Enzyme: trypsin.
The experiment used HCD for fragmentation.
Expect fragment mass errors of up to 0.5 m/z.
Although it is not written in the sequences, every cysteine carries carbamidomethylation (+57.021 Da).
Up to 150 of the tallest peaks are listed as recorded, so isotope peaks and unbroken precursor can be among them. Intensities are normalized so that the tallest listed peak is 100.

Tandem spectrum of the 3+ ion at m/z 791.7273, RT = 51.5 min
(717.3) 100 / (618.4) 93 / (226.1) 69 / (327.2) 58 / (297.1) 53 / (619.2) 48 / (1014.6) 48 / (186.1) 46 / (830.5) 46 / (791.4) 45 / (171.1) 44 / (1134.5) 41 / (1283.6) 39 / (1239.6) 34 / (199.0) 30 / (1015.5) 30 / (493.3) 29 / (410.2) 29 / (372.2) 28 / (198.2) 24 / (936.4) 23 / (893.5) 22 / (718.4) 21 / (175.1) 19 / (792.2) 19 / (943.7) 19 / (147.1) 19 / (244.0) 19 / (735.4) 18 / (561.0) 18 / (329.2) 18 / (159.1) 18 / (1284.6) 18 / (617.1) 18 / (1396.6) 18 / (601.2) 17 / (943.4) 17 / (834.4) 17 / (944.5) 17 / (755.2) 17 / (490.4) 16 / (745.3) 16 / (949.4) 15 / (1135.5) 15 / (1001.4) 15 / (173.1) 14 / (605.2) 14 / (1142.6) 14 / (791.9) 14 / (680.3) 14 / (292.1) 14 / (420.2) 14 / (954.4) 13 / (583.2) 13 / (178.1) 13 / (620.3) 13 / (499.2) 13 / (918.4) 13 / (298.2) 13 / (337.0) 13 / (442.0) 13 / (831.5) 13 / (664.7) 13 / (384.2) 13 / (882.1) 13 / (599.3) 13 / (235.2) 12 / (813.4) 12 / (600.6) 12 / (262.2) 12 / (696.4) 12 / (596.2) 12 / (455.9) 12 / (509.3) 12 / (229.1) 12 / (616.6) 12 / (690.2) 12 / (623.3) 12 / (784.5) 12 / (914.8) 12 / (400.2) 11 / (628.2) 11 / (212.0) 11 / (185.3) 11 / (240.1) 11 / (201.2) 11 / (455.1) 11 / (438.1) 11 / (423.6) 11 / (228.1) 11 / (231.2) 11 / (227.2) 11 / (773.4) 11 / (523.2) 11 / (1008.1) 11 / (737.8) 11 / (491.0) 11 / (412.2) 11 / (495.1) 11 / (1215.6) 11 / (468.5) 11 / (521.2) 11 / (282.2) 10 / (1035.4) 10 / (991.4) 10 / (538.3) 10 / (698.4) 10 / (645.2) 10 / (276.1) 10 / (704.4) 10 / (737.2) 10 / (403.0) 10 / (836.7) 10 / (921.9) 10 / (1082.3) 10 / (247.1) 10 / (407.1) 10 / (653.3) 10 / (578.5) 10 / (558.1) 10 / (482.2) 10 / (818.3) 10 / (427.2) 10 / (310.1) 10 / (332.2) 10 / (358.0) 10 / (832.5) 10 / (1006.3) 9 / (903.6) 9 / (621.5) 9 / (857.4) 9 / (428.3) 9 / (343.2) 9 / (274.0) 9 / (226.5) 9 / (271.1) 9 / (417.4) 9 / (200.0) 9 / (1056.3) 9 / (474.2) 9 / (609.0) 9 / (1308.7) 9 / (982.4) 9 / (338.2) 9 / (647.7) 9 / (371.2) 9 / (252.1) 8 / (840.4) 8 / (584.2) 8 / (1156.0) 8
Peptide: VVQYQDTDGQPQALLVGGDQNK
Estimated probability: 99%
Mass error: -0.3 ppm | Matched intensity: 28% | Bonds covered: 10 of 21 | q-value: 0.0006 | Cleavage: one end was not made by the enzyme | Order taken from the database: Y4-T7, G9-Q10, A13-L14, V16-N21
Labelled peaks: y1 = 147.1, a2 = 171.1, b2 = 199.0, b3 = 327.2, y3-18 = 371.2, y3-17 = 372.2, b5 or y6 = 618.4, b12^2 = 680.3, y7 = 717.3, y7 iso1 = 718.4, y8-17 = 813.4, y8 = 830.5, y8 iso1 = 831.5, b7 = 834.4, b8 = 949.4, y10 = 1014.6, y10 iso1 = 1015.5, b10 = 1134.5, b10 iso1 = 1135.5, y11 = 1142.6, y12 = 1239.6